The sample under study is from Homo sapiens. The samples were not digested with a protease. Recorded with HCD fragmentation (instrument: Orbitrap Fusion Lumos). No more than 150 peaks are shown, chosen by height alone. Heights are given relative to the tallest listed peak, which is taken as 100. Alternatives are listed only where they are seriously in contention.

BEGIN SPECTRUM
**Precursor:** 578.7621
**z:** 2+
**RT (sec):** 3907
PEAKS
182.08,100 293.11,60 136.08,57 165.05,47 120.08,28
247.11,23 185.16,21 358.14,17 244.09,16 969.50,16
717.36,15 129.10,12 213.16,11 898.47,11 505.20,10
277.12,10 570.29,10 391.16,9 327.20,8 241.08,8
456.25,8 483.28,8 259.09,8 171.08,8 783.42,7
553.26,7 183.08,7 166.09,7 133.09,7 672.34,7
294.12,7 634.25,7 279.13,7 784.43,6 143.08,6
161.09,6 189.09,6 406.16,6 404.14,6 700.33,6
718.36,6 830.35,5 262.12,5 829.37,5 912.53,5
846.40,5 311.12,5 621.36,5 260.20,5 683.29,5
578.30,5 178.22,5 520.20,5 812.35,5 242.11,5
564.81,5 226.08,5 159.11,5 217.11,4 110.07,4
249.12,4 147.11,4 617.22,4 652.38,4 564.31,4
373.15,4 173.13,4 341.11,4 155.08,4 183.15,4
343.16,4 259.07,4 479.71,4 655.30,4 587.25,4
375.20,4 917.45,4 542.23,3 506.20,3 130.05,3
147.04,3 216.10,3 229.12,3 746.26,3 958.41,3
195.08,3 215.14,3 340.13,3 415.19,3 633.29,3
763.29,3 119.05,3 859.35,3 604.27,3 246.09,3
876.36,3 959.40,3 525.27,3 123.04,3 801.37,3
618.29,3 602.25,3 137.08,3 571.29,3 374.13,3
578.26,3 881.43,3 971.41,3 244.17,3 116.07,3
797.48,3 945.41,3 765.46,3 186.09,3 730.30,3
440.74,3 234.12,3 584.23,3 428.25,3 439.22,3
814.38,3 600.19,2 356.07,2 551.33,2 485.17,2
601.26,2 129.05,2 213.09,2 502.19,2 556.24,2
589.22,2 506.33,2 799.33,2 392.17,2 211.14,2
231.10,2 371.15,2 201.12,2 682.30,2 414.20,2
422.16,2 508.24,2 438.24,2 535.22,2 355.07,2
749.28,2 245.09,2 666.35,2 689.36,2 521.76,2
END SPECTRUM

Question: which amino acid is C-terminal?
Tyrosine, i.e. Y.

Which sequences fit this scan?
LVNENFEEY
Confidence: 0.99
Other candidates: nothing close

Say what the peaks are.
{"120.08": "imm. F", "136.08": "imm. Y", "137.08": "imm. Y isotope", "182.08": "y1", "183.08": "y1 isotope", "185.16": "a2", "213.16": "b2", "216.10": "internal NE-CO", "226.08": "internal NE-H2O", "231.10": "internal EE-CO", "234.12": "internal NF-CO", "241.08": "internal EE-H2O", "244.09": "internal NE", "245.09": "internal NE isotope", "249.12": "internal FE-CO", "259.09": "internal EE", "262.12": "internal NF", "277.12": "internal FE", "293.11": "y2-H2O", "294.12": "y2-H2O isotope", "311.12": "y2", "327.20": "b3", "340.13": "internal NEN-H2O", "343.16": "internal VNE", "358.14": "internal NEN", "373.15": "internal ENF-H2O", "391.16": "internal ENF", "392.17": "internal ENF isotope", "406.16": "internal FEE", "422.16": "y3-H2O", "428.25": "a4", "438.24": "b4-H2O", "439.22": "b4-NH3", "456.25": "b4", "505.20": "internal NENF", "506.20": "internal NENF isotope", "520.20": "internal ENFE", "553.26": "b5-NH3", "570.29": "b5", "571.29": "b5 isotope", "689.36": "a6", "700.33": "b6-NH3", "717.36": "b6", "718.36": "b6 isotope", "829.37": "b7-NH3", "846.40": "b7", "958.41": "b8-NH3"}

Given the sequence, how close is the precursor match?
The m/z should be 578.7615 in theory, so the error is +1.1 ppm.